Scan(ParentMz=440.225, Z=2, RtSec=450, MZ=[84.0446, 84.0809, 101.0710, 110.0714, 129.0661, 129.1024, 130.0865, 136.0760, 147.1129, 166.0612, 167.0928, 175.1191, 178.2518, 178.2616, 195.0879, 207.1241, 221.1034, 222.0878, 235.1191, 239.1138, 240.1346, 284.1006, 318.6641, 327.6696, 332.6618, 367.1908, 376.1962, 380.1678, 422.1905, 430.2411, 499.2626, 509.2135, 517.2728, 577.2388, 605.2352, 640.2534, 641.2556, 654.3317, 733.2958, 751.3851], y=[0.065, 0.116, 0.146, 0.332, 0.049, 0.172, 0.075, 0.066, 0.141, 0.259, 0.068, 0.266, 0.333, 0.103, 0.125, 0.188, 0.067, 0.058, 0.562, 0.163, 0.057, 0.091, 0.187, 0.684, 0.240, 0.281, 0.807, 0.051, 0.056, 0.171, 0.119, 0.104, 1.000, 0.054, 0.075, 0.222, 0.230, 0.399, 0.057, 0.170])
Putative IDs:
- GAPHSSPAR [near certain, 99%]
Cleavages seen: 5 of 8; Observed mass: 878.435 Da; Order not shown by the fragments: G1-A2, S6-A8
Annotated peaks:
* 175.1191 = y1
* 430.2411 = y4
* 517.2728 = y5
* 654.3317 = y6
* 327.6696 = y6²⁺
* 751.3851 = y7
* 376.1962 = y7²⁺
* 129.0661 = b2
* 499.2626 = y5-H2O
* 318.6641 = y6-H2O²⁺
* 367.1908 = y7-H2O²⁺
* 101.0710 = a2
* 207.1241 = int PH-CO
* 235.1191 = int PH
* 110.0714 = immonium H

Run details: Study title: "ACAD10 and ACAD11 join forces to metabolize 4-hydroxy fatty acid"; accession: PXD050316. The sample was sourced from Homo sapiens. Digested with trypsin. Precursors were fragmented using HCD; instrument: Orbitrap Fusion Lumos.